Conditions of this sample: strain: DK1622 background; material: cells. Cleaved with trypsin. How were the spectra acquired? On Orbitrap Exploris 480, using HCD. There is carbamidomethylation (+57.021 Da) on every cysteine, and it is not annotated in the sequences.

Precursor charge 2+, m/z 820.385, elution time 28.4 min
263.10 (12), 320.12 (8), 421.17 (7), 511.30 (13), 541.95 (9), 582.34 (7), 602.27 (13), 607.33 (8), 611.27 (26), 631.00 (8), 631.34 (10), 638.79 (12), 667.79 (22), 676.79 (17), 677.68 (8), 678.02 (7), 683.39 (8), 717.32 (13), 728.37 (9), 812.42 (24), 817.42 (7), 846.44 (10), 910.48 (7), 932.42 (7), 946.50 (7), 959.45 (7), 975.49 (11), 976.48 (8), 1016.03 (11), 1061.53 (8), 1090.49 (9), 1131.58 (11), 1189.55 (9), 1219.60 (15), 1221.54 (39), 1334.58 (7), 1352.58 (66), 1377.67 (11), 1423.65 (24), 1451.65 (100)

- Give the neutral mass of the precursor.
  Mass (neutral) 1638.755 Da, computed as (m/z − 1.00728) × 2.

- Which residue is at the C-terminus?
  Glycine, G.

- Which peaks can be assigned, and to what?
  - 1061.53: y(9)
- 1219.60: y(11)
- 1377.67: y(13)
- 263.10: b(2)
- 320.12: b(3)
- 421.17: b(4)
- 1221.54: b(11)
- 611.27: b(11)++
- 1352.58: b(12)
- 676.79: b(12)++
- 1451.65: b(13)
- 602.27: b(11)-H2O++
- 1334.58: b(12)-H2O
- 667.79: b(12)-H2O++
- 717.32: b(13)-H2O++
- 1423.65: a(13)

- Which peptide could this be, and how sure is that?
  DFGTGTLEREDMVIG
Estimated probability: 99%
Likely also present: RGQGPETTIVHHAAPAPVAASVGVEYTAPAAPR (4+), giving y(5) 511.30, y(6) 582.34, y(7) 683.39, y(8) 846.44, y(9) 975.49, y(11) 1131.58